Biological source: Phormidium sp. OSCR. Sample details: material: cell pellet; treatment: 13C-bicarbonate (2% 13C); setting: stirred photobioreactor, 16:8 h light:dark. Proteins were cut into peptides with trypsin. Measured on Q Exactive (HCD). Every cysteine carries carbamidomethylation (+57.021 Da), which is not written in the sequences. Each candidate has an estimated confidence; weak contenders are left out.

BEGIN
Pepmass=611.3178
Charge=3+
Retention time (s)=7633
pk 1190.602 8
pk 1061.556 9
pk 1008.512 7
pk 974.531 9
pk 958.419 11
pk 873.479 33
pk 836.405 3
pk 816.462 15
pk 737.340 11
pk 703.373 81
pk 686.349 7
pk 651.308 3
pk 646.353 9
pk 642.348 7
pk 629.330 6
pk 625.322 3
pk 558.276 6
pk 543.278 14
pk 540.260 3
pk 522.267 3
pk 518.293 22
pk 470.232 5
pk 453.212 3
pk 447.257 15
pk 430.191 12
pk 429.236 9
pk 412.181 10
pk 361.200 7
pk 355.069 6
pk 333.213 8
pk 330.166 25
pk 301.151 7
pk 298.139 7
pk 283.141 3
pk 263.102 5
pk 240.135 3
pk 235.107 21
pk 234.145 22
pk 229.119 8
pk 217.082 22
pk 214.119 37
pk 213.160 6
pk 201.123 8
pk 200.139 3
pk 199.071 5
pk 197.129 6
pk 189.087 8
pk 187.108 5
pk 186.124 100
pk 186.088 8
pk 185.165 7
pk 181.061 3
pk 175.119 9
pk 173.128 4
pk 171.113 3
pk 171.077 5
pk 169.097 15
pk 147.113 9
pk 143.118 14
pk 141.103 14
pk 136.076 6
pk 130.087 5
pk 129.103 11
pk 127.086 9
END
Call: NVSEIVESTGLGQANVSK
Confidence in the match: 99%
Chemical formula: C76H130N22O30
Mass error: -0.4 ppm
Intensity explained: 80%
Bonds covered: 16 of 17
Marked peaks:
* 147.113 = y1
* 234.145 = y2
* 333.213 = y3
* 447.257 = y4
* 518.293 = y5
* 646.353 = y6
* 703.373 = y7
* 816.462 = y8
* 873.479 = y9
* 974.531 = y10
* 1061.556 = y11
* 1190.602 = y12
* 214.119 = b2
* 301.151 = b3
* 430.191 = b4
* 543.278 = b5
* 642.348 = b6
* 129.103 = y1-H2O
* 130.087 = y1-NH3
* 629.330 = y6-NH3
* 686.349 = y7-NH3
* 283.141 = b3-H2O
* 412.181 = b4-H2O
* 625.322 = b6-NH3
* 186.124 = a2
* 143.118 = int. GL-CO
* 169.097 = int. VS-H2O
* 171.077 = int. ST-H2O
* 171.113 = int. GL
* 185.165 = int. IV-CO
* 186.088 = int. GQ
* 187.108 = int. VS
* 189.087 = int. ST
* 199.071 = int. SE-H2O
* 201.123 = int. VE-CO
* 213.160 = int. IV
* 217.082 = int. SE
* 229.119 = int. VE
* 330.166 = int. SEI
* 429.236 = int. VSEI